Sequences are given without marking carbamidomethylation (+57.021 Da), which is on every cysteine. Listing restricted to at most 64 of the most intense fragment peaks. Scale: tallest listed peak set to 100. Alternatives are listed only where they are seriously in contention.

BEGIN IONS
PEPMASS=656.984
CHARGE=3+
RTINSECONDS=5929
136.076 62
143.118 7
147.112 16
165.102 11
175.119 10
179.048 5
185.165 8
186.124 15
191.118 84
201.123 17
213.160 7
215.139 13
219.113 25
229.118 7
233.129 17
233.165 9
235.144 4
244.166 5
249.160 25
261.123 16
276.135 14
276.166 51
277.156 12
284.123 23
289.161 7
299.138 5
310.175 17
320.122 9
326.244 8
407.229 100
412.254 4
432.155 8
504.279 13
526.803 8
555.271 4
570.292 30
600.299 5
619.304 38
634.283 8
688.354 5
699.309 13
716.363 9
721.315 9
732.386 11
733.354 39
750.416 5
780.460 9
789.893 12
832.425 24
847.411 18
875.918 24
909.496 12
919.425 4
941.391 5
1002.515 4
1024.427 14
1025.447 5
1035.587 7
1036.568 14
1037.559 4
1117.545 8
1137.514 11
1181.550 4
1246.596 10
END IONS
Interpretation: AFGDFGKEDGLVYYPYK (0.99)
Modifications: none
Molecular formula: C95H129N19O27
Matched intensity: 59%
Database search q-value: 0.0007
Source protein: Uncharacterized protein (NEMVEDRAFT_v1g245614, A7SJ78)
Location: 210-226
Species: Nematostella vectensis
Precursor neutral mass: 1967.930 Da
Specificity: one end was not made by the enzyme
Annotated peaks: [(147.112, "y1 +K"), (310.175, "y2 +Y"), (407.229, "y3 +P"), (570.292, "y4 +Y"), (733.354, "y5 +Y"), (832.425, "y6 +V"), (1002.515, "y8 +GL"), (1117.545, "y9 +D"), (1246.596, "y10 +E"), (716.363, "y12++ +GK"), (789.893, "y13++ +F"), (847.411, "y14++ +D"), (875.918, "y15++ +G"), (219.113, "b2 +AF"), (276.135, "b3 +G"), (1024.427, "b10"), (1137.514, "b11 +L"), (191.118, "a2"), (185.165, "internal LV-CO"), (186.124, "internal GK"), (213.160, "internal LV"), (233.129, "internal YP-CO"), (261.123, "internal YP"), (320.122, "internal FGD"), (136.076, "immonium Y")]

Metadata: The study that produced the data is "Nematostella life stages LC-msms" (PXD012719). Sample origin: Nematostella vectensis. Proteins were subjected to digestion with trypsin. MS instrument: Q Exactive | fragmentation: HCD.